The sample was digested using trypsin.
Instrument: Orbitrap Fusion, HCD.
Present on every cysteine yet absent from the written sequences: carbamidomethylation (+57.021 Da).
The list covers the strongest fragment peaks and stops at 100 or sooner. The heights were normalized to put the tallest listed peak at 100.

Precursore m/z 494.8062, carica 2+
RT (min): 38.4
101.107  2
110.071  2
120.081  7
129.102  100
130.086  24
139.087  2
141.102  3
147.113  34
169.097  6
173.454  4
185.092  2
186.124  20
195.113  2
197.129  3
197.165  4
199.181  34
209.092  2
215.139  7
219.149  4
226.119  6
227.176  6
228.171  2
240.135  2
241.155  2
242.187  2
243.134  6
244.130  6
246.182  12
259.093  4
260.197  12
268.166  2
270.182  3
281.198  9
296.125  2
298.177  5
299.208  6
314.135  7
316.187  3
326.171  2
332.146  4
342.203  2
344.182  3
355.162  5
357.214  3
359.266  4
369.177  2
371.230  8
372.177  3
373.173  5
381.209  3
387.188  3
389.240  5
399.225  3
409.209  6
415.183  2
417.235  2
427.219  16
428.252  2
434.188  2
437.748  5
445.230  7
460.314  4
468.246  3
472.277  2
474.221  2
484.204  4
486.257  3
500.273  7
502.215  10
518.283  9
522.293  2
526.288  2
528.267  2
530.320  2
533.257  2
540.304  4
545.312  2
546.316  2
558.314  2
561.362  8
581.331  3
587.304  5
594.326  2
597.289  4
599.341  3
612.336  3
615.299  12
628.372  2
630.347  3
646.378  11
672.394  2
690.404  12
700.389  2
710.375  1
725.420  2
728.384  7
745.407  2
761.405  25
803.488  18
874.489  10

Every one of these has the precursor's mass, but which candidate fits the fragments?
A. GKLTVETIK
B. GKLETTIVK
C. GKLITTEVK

Pick B, GKLETTIVK.

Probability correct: 0.99
Peak assignments: 147.113 -> y1; 246.182 -> y2; 359.266 -> y3; 460.314 -> y4; 561.362 -> y5; 690.404 -> y6; 803.488 -> y7; 186.124 -> b2; 299.208 -> b3; 428.252 -> b4; 630.347 -> b6; 129.102 -> y1-H2O; 130.086 -> y1-NH3; 228.171 -> y2-H2O; 672.394 -> y6-H2O; 169.097 -> b2-NH3; 281.198 -> b3-H2O; 612.336 -> b6-H2O; 725.420 -> b7-H2O; 298.177 -> int(TTI-H2O); 314.135 -> int(ETT-H2O); 316.187 -> int(TTI); 326.171 -> int(LET-H2O); 332.146 -> int(ETT); 344.182 -> int(LET); 371.230 -> int(KLE); 445.230 -> int(LETT); 472.277 -> int(KLET); 101.107 -> Imm-K
Probable second peptide in the scan: LLDKEEIK (2+, m/z 494.29): 227.176 -> b2; 260.197 -> y2; 342.203 -> b3; 389.240 -> y3; 518.283 -> y4; 599.341 -> b5; 646.378 -> y5; 728.384 -> b6; 761.405 -> y6; 874.489 -> y7